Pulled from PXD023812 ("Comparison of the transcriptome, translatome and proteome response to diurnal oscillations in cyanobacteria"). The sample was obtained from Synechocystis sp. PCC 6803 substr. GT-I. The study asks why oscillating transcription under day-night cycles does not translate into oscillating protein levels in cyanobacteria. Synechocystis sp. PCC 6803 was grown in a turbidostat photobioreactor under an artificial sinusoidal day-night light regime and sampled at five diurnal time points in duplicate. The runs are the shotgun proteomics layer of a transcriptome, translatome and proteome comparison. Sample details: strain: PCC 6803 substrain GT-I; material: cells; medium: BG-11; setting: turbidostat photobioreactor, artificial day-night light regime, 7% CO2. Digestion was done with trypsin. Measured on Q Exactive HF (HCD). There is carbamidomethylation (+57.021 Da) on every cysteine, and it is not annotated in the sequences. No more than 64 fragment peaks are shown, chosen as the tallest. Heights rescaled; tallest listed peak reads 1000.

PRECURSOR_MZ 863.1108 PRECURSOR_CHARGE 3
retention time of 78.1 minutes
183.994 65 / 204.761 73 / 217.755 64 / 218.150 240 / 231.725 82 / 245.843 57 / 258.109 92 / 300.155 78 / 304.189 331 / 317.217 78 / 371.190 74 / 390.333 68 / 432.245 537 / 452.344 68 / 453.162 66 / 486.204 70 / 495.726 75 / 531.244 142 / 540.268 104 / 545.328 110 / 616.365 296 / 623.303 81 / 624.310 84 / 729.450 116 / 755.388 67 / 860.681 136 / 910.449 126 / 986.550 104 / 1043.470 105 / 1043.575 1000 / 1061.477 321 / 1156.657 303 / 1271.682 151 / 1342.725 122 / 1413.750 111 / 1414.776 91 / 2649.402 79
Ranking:
1. MTSTTPEIEALAADIGEQIAIDVAK [near certain]
Mods: none | Monoisotopic mass: 2586.3098 Da | Precursor mass error: +0.3 ppm | Intensity explained: 68% | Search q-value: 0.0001 | Taxon: Synechocystis sp. | Observed mass: 2586.311 Da
Annotated peaks: 218.150 is y2+ | 317.217 is y3+ | 432.245 is y4+ | 545.328 is y5+ | 616.365 is y6+ | 729.450 is y7+ | 986.550 is y9+ | 1043.575 is y10+ | 1156.657 is y11+ | 1271.682 is y12+ | 1342.725 is y13+ | 1413.750 is y14+ | 1061.477 is b10+ | 1043.470 is b10-H2O+ | 258.109 is int EQ | 300.155 is int TTP | 371.190 is int EQI | 540.268 is int PEIEA